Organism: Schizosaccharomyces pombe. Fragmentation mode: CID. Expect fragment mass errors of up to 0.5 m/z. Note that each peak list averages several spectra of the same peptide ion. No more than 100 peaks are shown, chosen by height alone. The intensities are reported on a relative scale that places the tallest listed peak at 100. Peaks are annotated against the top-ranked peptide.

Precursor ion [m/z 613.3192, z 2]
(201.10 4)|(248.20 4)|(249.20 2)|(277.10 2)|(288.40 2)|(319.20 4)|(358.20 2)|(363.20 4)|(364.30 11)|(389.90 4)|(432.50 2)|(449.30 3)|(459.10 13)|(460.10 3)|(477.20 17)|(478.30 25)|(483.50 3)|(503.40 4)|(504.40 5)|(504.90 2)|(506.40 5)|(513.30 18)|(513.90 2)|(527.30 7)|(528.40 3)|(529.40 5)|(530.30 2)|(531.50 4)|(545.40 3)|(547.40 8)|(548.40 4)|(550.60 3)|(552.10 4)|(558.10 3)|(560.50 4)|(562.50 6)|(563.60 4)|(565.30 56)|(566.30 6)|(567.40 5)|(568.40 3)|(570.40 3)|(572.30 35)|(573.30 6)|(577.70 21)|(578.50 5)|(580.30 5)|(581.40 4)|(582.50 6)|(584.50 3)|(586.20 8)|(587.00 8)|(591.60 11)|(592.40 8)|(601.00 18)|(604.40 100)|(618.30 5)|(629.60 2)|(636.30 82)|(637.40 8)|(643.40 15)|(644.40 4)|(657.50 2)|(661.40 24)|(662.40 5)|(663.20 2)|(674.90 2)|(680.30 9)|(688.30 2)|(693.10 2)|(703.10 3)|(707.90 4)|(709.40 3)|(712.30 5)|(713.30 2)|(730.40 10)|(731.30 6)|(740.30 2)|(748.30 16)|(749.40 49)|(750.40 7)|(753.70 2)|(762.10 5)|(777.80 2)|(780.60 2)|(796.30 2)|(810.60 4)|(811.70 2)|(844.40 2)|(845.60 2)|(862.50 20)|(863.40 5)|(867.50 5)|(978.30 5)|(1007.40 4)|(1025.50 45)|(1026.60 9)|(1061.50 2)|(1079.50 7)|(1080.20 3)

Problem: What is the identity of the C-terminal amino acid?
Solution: Lysine, K.

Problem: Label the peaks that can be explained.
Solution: 604.40 = p-H2O²⁺ | 636.30 = y(6) | 565.30 = y(5) | 749.40 = y(7) | 1025.50 = y(9) | 572.30 = b(5)-H2O | 478.30 = y(4) | 661.40 = b(6) | 862.50 = y(8) | 513.30 = y(9)²⁺ | 477.20 = b(4) | 748.30 = b(7) | 643.40 = b(6)-H2O | 364.30 = b(3) | 730.40 = b(7)-H2O | 1026.60 = y(9) iso1 | 637.40 = y(6) iso1 | 1079.50 = b(10) | 750.40 = y(7) iso1 | 573.30 = b(5)-H2O iso1 | 566.30 = y(5) iso1 | 662.40 = b(6) iso1 | 618.30 = y(6)-H2O | 248.20 = y(2) | 201.10 = b(2) | 363.20 = y(3) | 644.40 = b(6)-H2O iso1 | 449.30 = a(4) | 1061.50 = b(10)-H2O

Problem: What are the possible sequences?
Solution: SIYLLASDDTK (prob. 99%)

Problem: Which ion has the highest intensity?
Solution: That peak, m/z 604.40, is p-H2O²⁺: the whole peptide after loss of water.

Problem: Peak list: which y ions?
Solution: y2, y3, y4, y5, y6, y7, y8 and y9.